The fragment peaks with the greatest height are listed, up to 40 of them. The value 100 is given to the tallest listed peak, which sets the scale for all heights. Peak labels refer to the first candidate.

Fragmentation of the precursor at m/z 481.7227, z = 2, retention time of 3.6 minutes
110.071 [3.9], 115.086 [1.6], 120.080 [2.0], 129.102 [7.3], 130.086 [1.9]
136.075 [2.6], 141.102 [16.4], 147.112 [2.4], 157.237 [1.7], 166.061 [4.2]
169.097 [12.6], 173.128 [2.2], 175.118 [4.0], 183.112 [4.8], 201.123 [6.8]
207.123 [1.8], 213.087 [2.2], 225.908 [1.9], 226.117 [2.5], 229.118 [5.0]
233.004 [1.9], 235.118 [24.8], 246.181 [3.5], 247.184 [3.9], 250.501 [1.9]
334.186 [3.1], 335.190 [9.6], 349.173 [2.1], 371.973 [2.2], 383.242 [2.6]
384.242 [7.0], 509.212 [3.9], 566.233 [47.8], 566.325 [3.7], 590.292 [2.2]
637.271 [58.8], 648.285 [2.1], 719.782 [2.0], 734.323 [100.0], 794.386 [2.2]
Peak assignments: 175.118 is y1 | 509.212 is y4 | 566.233 is y5 | 637.271 is y6 | 734.323 is y7 | 229.118 is b2 | 201.123 is a2 | 141.102 is int. PA-28 | 169.097 is int. PA | 213.087 is int. DP | 226.117 is int. PAG
Possible identities:
* LDPAGSC(cam)SR [near certain]
PTMs: carbamidomethylation on C7 | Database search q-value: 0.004

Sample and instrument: The protein sample was treated with trypsin for digestion. Spectra from Orbitrap Fusion Lumos.